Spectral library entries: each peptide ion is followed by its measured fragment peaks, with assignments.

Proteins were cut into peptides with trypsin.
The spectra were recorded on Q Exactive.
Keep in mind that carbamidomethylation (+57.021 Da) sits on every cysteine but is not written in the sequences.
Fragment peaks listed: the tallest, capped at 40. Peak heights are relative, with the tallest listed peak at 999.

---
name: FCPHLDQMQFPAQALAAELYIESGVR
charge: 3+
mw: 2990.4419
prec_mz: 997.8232
peakList:
  101.07: 270  # Imm-Q
  112.08: 159
  120.08: 604  # Imm-F
  136.08: 123  # Imm-Y
  141.10: 124  # internal PA-CO
  165.10: 109
  169.10: 188  # internal PA
  173.13: 62
  175.12: 252  # y1
  186.12: 156
  207.12: 85  # internal PH-CO
  235.12: 65  # internal PH
  245.13: 75  # internal FP
  297.16: 767  # internal PAQ
  313.19: 65
  340.20: 69
  368.19: 329  # internal PAQA
  418.24: 363  # y4
  428.44: 63
  444.22: 76
  463.23: 76  # internal PHLD
  547.29: 137  # y5
  650.81: 74
  660.36: 136  # y6
  823.43: 548  # y7
  898.38: 83  # b7
  936.51: 545  # y8
  1029.42: 151  # b8
  1065.54: 318  # y9
  1136.60: 714  # y10
  1140.41: 89
  1157.48: 448  # b9
  1159.50: 81
  1207.63: 999  # y11
  1276.55: 108  # a10
  1304.55: 433  # b10
  1320.70: 365  # y12
  1391.73: 161  # y13
  1392.75: 172
  1687.88: 122  # y16
Certainty: 99%

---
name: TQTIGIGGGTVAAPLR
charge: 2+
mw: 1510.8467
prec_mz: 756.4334
peakList:
  101.07: 42  # Imm-Q
  102.06: 58
  119.08: 216
  131.08: 231  # internal GT-CO
  143.12: 44  # internal IG-CO
  159.08: 210  # internal GT
  171.11: 46  # internal IG
  175.12: 115  # y1
  187.07: 48
  187.14: 128  # internal TI-CO
  195.08: 128
  212.10: 110  # b2-H2O
  213.09: 51  # b2-NH3
  215.14: 62  # internal TI
  230.11: 540  # b2
  261.16: 107
  272.16: 89  # internal TIG
  287.14: 56
  296.12: 49
  313.15: 346  # b3-H2O
  331.16: 220  # b3
  362.20: 43
  368.23: 151  # y3-NH3
  385.26: 163  # y3
  441.25: 53  # y10-NH3++
  456.29: 69  # y4
  459.26: 361
  483.26: 53  # b5-H2O
  527.33: 92  # y5
  573.30: 110
  759.37: 49
  784.47: 57  # y8
  841.49: 186  # y9
  860.43: 85
  898.51: 999  # y10
  1011.60: 186  # y11
  1068.62: 926  # y12
  1094.53: 63
  1181.71: 141  # y13
  1282.75: 283  # y14
Certainty: 99%

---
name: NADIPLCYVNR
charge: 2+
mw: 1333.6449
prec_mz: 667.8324
peakList:
  110.07: 23
  113.07: 35
  120.08: 65
  129.10: 67
  130.09: 36
  133.04: 33  # Imm-C(cam)
  136.08: 52  # Imm-Y
  141.07: 62
  147.11: 43
  158.09: 176  # a2
  169.06: 282  # b2-NH3
  175.12: 114  # y1
  183.15: 70  # internal IP-CO
  186.09: 737  # b2
  199.18: 143
  201.12: 68
  211.14: 55  # internal IP
  225.04: 27
  227.18: 44
  242.08: 65
  266.08: 38
  267.06: 25
  272.14: 37  # y2-NH3
  283.10: 45  # b3-H2O
  284.09: 101  # b3-NH3
  289.16: 24  # y2
  296.11: 33  # internal CY-CO
  301.11: 316  # b3
  324.10: 29  # internal CY
  359.03: 114
  371.17: 110  # internal PLC
  443.23: 26
  534.24: 62  # internal PLCY
  551.29: 36  # y4
  711.33: 126  # y5
  824.40: 109  # y6
  904.44: 66  # y7-NH3
  921.46: 999  # y7
  1034.54: 69  # y8
  1149.57: 81  # y9
Certainty: 99%